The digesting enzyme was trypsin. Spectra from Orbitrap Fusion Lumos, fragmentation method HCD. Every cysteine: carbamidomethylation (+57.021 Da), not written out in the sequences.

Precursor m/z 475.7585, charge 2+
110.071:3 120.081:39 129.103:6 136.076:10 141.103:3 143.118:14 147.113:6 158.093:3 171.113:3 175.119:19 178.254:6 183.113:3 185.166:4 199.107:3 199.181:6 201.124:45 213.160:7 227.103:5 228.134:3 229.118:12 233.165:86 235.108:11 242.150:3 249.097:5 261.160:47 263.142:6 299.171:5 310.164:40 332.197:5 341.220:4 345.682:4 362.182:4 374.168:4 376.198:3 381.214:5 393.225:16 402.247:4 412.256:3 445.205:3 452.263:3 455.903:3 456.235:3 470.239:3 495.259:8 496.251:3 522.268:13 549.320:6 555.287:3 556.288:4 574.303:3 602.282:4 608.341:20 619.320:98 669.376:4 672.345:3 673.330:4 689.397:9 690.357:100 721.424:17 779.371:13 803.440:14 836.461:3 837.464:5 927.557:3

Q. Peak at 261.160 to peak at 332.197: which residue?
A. Subtraction gives 71.037, which matches the residue mass of alanine (A) (71.037).

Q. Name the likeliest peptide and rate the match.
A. FLAPEFAR
Match confidence: 0.99

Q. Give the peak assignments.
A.
120.08  Imm-F
158.09  y1-17
175.12  y1
199.11  PE-28 internal
227.10  PE internal
233.17  a2
261.16  b2
310.16  y5(2+)
332.20  b3
345.68  y6(2+)
376.20  y3-17
393.23  y3
445.21  APEF internal
522.27  y4
619.32  y5
672.35  y6-18
673.33  y6-17
690.36  y6
803.44  y7